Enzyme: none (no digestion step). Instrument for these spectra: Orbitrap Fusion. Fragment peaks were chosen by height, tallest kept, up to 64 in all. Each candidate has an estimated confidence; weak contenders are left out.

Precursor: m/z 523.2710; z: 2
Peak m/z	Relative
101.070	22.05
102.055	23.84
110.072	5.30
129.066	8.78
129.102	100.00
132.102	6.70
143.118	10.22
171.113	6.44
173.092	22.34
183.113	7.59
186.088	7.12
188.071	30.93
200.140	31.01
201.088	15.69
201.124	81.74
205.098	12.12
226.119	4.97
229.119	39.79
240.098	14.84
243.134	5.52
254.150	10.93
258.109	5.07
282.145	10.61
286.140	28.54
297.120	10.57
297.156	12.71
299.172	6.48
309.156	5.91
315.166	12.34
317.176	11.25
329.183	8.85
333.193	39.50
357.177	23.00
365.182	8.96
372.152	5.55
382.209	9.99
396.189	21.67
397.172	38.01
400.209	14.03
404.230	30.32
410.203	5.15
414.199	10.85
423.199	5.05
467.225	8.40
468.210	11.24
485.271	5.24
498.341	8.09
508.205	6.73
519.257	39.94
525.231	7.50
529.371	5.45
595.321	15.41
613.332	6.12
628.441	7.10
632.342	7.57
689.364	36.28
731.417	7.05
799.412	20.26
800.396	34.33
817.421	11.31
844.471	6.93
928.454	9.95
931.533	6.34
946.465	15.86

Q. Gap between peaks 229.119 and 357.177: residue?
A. Difference 128.058, in line with glutamine (Q) (residue mass 128.059).

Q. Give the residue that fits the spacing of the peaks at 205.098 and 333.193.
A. The spacing comes out at 128.095. That corresponds to lysine (K), residue mass 128.095.

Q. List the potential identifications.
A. VEQGIDAKW
Match confidence: confident

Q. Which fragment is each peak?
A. a2 (201.124); y4 (519.257); b2 (229.119); y2 (333.193); b4-17 (397.172); y6 (689.364); y7-17 (800.396); int AK (200.140); y3 (404.230); int GID (286.140); immonium E (102.055); b3 (357.177); immonium Q (101.070); b4-18 (396.189); y7-18 (799.412); y8 (946.465); int EQ-18 (240.098); y7-18^2 (400.209); int DAK (315.166); y1 (205.098); y7 (817.421); b4 (414.199); int GI-28 (143.118); y8-18 (928.454); a3 (329.183); y5 (632.342); int QG (186.088); int QGI (299.172); int GI (171.113); int EQ (258.109)